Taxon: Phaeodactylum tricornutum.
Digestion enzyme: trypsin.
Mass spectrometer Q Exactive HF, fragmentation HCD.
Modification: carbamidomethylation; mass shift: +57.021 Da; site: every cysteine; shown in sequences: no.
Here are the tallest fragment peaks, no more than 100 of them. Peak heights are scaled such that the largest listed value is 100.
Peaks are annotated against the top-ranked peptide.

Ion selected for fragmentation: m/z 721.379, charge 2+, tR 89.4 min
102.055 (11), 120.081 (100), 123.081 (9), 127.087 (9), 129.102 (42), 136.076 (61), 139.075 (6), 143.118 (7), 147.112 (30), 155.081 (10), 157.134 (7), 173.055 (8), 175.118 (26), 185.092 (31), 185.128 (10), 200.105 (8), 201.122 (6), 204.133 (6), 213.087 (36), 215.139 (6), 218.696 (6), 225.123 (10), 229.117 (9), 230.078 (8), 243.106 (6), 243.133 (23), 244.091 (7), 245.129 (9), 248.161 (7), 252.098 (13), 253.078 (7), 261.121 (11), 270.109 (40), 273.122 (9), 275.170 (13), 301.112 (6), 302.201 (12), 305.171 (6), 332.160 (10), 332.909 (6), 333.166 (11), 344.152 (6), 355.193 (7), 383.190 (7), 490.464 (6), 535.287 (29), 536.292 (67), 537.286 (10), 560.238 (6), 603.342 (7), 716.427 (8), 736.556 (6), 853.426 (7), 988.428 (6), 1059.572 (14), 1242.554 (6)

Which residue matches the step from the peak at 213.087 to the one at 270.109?
Gap 57.022: glycine (G), residue mass 57.021.

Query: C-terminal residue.
Lysine, K.

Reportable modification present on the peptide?
None to report.

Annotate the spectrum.
147.112 y1 +K
248.161 y2 +T
603.342 y6
716.427 y7 +L
1059.572 y10 +DDL
213.087 b2 +DP
270.109 b3 +G
383.190 b4 +L
129.102 y1-H2O
252.098 b3-H2O
185.092 a2
243.106 internal-NAG

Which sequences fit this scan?
DPGLDDLLNAGLTK, 0.99

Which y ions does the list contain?
y1, y2, y6, y7 and y10.